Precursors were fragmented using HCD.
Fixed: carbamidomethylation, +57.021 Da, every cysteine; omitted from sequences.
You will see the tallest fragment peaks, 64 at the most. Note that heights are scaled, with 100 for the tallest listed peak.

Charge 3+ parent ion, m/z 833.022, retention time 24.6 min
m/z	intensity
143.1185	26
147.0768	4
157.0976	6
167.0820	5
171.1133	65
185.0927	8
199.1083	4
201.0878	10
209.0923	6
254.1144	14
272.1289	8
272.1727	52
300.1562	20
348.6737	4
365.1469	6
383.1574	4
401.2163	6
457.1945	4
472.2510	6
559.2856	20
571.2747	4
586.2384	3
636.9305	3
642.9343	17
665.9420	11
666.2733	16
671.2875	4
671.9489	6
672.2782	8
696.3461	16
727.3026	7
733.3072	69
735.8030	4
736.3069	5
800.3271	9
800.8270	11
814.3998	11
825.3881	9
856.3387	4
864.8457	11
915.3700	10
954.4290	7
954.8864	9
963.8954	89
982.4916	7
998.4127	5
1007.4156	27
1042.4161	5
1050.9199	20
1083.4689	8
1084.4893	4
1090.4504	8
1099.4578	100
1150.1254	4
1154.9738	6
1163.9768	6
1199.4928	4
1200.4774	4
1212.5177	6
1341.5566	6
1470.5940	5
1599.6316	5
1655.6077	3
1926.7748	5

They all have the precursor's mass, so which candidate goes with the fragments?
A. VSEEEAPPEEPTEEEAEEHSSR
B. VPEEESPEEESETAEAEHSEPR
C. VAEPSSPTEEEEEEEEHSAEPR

It is C, VAEPSSPTEEEEEEEEHSAEPR.

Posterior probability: 99%
Peak annotations:
a2 143.1185
PS-28 internal 157.0976
PS-18 internal 167.0820
b2 171.1133
PS internal 185.0927
PT internal 199.1083
AE internal 201.0878
y2 272.1727
b3 300.1562
y6^2+ 348.6737
y3 401.2163
PTEE internal 457.1945
y4 472.2510
y5 559.2856
b6 571.2747
PTEEE internal 586.2384
y11^2+ 671.2875
y6 696.3461
y19^3+ 733.3072
y12^2+ 735.8030
y12^2+ isotope 736.3069
y13^2+ 800.3271
y13^2+ isotope 800.8270
y7 825.3881
y14-17^2+ 856.3387
y14^2+ 864.8457
y15^2+ 915.3700
y8 954.4290
y16-18^2+ 954.8864
y16^2+ 963.8954
y17-18^2+ 998.4127
y17^2+ 1007.4156
y18-17^2+ 1042.4161
y18^2+ 1050.9199
y9 1083.4689
y19-18^2+ 1090.4504
y19^2+ 1099.4578
y20-18^2+ 1154.9738
y20^2+ 1163.9768
y21^2+ 1199.4928
y10 1212.5177
y11 1341.5566
y12 1470.5940
y13 1599.6316
y16 1926.7748